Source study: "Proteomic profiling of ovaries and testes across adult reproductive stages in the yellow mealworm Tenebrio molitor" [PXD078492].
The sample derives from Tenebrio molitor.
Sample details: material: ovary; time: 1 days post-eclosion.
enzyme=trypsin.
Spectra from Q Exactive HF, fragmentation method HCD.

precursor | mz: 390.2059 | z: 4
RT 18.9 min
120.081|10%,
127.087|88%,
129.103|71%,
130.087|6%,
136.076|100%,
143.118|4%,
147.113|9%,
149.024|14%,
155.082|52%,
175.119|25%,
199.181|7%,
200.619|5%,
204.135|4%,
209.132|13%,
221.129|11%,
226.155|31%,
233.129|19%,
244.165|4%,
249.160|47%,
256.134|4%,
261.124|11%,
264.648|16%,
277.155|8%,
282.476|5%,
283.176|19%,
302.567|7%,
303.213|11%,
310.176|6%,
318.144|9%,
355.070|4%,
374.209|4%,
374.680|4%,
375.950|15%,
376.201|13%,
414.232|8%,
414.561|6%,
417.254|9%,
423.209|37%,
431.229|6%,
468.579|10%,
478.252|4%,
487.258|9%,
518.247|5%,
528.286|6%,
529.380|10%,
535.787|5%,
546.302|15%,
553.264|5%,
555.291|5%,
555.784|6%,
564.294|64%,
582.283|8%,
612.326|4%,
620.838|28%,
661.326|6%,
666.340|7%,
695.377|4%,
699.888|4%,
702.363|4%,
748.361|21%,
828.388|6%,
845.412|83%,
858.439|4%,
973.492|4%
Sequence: GPYLGPKPSDENKR, confident, 99%
Modified residues: none; Theoretical neutral mass: 1556.7947 Da; Precursor error: -0.1 ppm; Intensity explained: 80%; Source protein: Calponin-homology (CH) domain-containing protein (GEV33_013772, A0A8J6L2B6); Location: 130-143; Protein's organism: Tenebrio molitor
Assigned peaks:
mz,ion
175.12,y1
303.21,y2
417.25,y3
209.13,y3^2+
546.30,y4
661.33,y5
748.36,y6
374.68,y6^2+
845.41,y7
423.21,y7^2+
282.48,y7^3+
973.49,y8
487.26,y8^2+
535.79,y9^2+
564.29,y10^2+
620.84,y11^2+
414.23,y11^3+
702.36,y12^2+
468.58,y12^3+
375.95,y13^4+
155.08,b2
318.14,b3
431.23,b4
200.62,y3-17^2+
528.29,y4-18
264.65,y4-18^2+
828.39,y7-17
478.25,y8-18^2+
555.29,y10-18^2+
555.78,y10-17^2+
612.33,y11-17^2+
695.38,b7-18
127.09,a2
226.16,int(PK)
233.13,int(PY-28)
249.16,int(YL-28)
261.12,int(PY)
277.16,int(YL)
283.18,int(GPK)
374.21,int(PYL)
136.08,immonium Y
376.20,y13^4+ isotope